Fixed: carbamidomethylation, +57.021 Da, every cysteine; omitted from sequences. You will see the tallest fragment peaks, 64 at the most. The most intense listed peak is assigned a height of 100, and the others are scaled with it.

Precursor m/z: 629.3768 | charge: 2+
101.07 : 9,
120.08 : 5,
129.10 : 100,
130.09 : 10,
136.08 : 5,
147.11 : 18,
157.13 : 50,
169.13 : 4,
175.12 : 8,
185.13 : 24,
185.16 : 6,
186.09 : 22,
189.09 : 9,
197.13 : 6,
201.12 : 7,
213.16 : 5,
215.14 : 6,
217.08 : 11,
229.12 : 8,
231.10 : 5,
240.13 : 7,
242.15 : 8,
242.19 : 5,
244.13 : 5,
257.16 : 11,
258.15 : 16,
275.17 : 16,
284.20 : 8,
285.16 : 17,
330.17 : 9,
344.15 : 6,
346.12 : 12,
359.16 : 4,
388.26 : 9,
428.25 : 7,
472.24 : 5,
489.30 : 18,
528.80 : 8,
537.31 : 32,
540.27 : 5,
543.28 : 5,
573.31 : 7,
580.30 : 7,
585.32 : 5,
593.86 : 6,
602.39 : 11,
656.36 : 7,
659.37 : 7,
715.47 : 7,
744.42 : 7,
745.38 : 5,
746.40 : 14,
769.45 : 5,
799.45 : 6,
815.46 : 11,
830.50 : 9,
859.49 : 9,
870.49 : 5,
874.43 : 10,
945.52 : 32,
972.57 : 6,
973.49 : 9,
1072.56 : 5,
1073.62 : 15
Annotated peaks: 147.11 -> y1 +K; 275.17 -> y2 +Q; 388.26 -> y3 +L; 489.30 -> y4 +T; 602.39 -> y5 +I; 715.47 -> y6 +I; 830.50 -> y7 +D; 945.52 -> y8 +D; 1073.62 -> y9 +K; 537.31 -> y9++; 593.86 -> y10++ +L; 185.13 -> b2 +AL; 428.25 -> b4 +KD; 543.28 -> b5 +D; 656.36 -> b6 +I; 769.45 -> b7 +I; 870.49 -> b8 +T; 129.10 -> y1-H2O; 130.09 -> y1-NH3; 257.16 -> y2-H2O; 258.15 -> y2-NH3; 528.80 -> y9-NH3++; 157.13 -> a2; 197.13 -> int IT-H2O; 201.12 -> int DI-CO; 215.14 -> int IT; 229.12 -> int DI; 242.15 -> int LQ; 242.19 -> int LK; 244.13 -> int KD; 344.15 -> int DDI; 359.16 -> int KDD; 472.24 -> int LKDD; 101.07 -> Q immonium
Best hit: ALKDDIITLQK
Conf.: 0.99
Runners-up: none close
PTMs: none
Molecular formula: C56H100N14O18
Calculated monoisotopic mass: 1256.7340 Da
Precursor mass error: +4.0 ppm
Share of listed intensity explained: 67%
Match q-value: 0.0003
Protein match: Major antigen-like (LOC116302485, A0A6P8ILG1)
Residues: 2599-2609
Precursor neutral mass: 1256.739 Da
Order taken from the database: none

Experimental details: Sample source (organism): Actinia fragacea. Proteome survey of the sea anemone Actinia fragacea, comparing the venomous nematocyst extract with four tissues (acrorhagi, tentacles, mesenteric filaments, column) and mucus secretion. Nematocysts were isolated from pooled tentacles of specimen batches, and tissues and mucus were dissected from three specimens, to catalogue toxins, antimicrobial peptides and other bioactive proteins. For digestion, trypsin was used. Acquired on Q Exactive HF with HCD.